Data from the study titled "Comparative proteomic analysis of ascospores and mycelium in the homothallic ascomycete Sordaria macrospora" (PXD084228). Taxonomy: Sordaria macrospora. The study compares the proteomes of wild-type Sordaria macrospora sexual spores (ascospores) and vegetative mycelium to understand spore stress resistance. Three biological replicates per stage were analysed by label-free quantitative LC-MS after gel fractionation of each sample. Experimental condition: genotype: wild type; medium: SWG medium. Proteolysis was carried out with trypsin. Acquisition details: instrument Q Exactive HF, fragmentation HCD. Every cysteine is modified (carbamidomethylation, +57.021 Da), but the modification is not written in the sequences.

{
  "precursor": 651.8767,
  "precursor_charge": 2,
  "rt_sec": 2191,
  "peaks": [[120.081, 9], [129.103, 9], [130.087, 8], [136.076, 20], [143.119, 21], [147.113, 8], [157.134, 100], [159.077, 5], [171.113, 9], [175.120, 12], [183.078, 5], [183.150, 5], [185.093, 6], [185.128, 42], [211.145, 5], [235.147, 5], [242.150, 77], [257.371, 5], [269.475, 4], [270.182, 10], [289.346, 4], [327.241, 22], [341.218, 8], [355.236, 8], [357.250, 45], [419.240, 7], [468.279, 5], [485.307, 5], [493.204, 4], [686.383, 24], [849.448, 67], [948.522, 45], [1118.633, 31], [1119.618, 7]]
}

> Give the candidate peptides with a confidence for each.
  AIGLVYSNQPLK (99%)

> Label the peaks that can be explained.
y1 147.11
y3 357.25
y4 485.31
y6 686.38
y7 849.45
y8 948.52
y10 1118.63
b2 185.13
b3 242.15
b4 355.24
y1-H2O 129.10
y1-NH3 130.09
y4-NH3 468.28
a2 157.13
a4 327.24
int(IG-CO) 143.12
int(IG) 171.11
int(PL-CO) 183.15
int(PL) 211.15
int(GLV) 270.18
int(YSNQ) 493.20
imm(Y) 136.08

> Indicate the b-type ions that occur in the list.
b2, b3 and b4.